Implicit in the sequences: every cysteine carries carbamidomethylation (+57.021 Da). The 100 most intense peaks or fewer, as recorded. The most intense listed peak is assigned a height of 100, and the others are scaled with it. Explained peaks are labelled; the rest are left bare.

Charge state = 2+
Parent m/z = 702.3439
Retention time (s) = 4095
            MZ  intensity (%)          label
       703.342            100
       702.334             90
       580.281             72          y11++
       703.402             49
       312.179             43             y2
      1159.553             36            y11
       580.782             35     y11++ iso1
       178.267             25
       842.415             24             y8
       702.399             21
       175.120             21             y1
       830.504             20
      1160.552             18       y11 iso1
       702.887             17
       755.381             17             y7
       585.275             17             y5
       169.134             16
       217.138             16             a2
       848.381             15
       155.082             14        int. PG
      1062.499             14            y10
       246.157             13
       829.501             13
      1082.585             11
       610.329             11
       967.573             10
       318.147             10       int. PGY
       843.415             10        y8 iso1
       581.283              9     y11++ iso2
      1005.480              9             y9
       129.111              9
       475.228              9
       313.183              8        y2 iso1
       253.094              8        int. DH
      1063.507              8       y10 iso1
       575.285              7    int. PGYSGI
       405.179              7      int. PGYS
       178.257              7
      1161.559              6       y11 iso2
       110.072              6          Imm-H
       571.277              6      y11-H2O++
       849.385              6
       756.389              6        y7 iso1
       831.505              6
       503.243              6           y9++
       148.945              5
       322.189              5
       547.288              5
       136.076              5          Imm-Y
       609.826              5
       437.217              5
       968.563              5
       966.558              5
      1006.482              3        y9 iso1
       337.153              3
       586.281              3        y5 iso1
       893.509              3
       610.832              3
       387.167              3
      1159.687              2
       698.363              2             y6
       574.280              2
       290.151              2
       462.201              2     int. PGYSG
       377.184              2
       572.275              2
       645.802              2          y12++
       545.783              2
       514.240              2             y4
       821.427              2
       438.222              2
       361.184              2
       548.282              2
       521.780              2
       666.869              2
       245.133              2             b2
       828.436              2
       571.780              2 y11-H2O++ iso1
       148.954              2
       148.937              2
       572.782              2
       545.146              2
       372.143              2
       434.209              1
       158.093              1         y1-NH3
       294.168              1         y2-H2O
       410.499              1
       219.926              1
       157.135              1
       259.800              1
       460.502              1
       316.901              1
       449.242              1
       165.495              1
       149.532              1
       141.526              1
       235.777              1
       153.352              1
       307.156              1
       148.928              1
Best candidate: LMPGYSGIASDHR, 99%
Chemical formula: C60H94N18O19S
Theoretical neutral mass: 1402.6663 Da
Explained intensity: 46%
Bond coverage: 11 of 12
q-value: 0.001
Stretches of unproven order: S10-D11
Likely co-fragmented peptide: AIHDHPLITVMR/2 at m/z 701.89, with b3 at 322.189, b4 at 437.217, y7 at 829.501, y8 at 966.558

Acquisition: The sample is from Rhizobium etli CFN 42. Cleavage enzyme: trypsin. Spectra were recorded on LTQ using HCD fragmentation.